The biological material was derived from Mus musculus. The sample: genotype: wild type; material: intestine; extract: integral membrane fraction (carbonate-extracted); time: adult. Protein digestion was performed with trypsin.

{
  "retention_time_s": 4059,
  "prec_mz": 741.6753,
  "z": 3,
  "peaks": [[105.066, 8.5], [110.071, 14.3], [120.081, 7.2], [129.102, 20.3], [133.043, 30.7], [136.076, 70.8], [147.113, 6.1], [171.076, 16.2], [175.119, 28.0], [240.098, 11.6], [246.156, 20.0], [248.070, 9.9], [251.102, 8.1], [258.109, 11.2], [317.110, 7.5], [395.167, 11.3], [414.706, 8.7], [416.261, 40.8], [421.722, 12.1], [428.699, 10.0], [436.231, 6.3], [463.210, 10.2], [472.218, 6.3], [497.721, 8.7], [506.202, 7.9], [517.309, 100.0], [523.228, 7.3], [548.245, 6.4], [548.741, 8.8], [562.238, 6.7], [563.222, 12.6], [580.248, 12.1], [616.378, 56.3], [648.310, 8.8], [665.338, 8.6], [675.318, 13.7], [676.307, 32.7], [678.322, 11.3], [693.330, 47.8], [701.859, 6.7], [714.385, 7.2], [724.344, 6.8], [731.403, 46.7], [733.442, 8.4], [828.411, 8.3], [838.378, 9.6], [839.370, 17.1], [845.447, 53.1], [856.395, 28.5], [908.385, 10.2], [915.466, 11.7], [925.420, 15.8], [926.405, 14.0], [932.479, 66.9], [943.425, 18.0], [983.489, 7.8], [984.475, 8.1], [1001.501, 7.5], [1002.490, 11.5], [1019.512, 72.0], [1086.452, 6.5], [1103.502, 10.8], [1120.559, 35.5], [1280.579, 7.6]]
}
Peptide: QEHQGIYSC(cam)TSSNDVTGLAR
Match probability: 99%
Chemical formula: C90H143N29O35S
Calculated monoisotopic mass: 2222.0022 Da
Mass error: +0.8 ppm
Share of listed intensity explained: 83%
Backbone bonds with an ion: 17 of 19
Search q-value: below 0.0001
Organism: Mus musculus
Measured neutral mass: 2222.004 Da
Assigned peaks: 175.119 -> y1; 246.156 -> y2; 416.261 -> y4; 517.309 -> y5; 616.378 -> y6; 731.403 -> y7; 845.447 -> y8; 932.479 -> y9; 1019.512 -> y10; 1120.559 -> y11; 1280.579 -> y12; 258.109 -> b2; 395.167 -> b3; 523.228 -> b4; 580.248 -> b5; 693.330 -> b6; 856.395 -> b7; 428.699 -> b7(2+); 943.425 -> b8; 472.218 -> b8(2+); 714.385 -> y7-NH3; 1001.501 -> y10-H2O; 1002.490 -> y10-NH3; 240.098 -> b2-H2O; 506.202 -> b4-NH3; 562.238 -> b5-H2O; 563.222 -> b5-NH3; 675.318 -> b6-H2O; 676.307 -> b6-NH3; 838.378 -> b7-H2O; 839.370 -> b7-NH3; 925.420 -> b8-H2O; 926.405 -> b8-NH3; 463.210 -> b8-H2O(2+); 665.338 -> a6; 248.070 -> int(SC(cam)); 251.102 -> int(YS); 317.110 -> int(SND); 436.231 -> int(HQGI); 110.071 -> imm. H; 133.043 -> imm. C(cam); 136.076 -> imm. Y